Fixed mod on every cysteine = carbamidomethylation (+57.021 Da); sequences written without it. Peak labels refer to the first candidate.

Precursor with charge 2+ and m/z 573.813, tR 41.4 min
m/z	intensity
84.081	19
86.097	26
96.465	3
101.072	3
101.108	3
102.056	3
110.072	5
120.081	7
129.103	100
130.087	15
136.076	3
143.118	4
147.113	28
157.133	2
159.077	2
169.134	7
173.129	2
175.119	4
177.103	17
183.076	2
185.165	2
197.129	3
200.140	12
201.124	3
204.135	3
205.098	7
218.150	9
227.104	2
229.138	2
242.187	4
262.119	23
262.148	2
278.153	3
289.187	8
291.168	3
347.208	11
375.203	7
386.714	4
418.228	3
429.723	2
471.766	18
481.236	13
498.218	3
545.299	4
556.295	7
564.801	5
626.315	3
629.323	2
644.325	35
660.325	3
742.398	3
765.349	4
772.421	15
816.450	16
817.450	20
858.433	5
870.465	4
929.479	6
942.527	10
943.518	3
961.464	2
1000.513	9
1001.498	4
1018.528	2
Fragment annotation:
147.113 y_1 +K
218.150 y_2 +A
289.187 y_3 +A
418.228 y_4 +E
644.325 y_6 +PE
772.421 y_7 +K
386.714 y_7++
942.527 y_9 +GL
471.766 y_9++
545.299 y_10++ +F
205.098 b_2 +GF
262.119 b_3 +G
375.203 b_4 +L
858.433 b_8
429.723 b_8++
929.479 b_9 +A
1000.513 b_10 +A
129.103 y_1-H2O
130.087 y_1-NH3
200.140 y_2-H2O
201.124 y_2-NH3
626.315 y_6-H2O
177.103 a_2
347.208 a_4
564.801 p-H2O++
227.104 int. PE
242.187 int. LK
498.218 int. PEEAA
84.081 immonium K-NH3
86.097 immonium L/I
101.108 immonium K
102.056 immonium E
120.081 immonium F
Candidate: GFGLKPEEAAK
Reliability: 0.99
Modifications: none
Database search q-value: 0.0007
Source protein: Cytoplasmic aconitate hydratase (WBGene00108253, A0A2A6D1A6)
Precursor neutral mass: 1145.611 Da

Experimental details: Species listed for the study: Caenorhabditis briggsae and Pristionchus pacificus. Conditions of this sample: material: whole animals (gravid adults); genotype: wild type; treatment: IgG control (rabbit IgG); time: adult; extract: immunoprecipitation. Digestion of the proteins employed trypsin. Instrument used: Q Exactive Plus. Fragmentation used: HCD.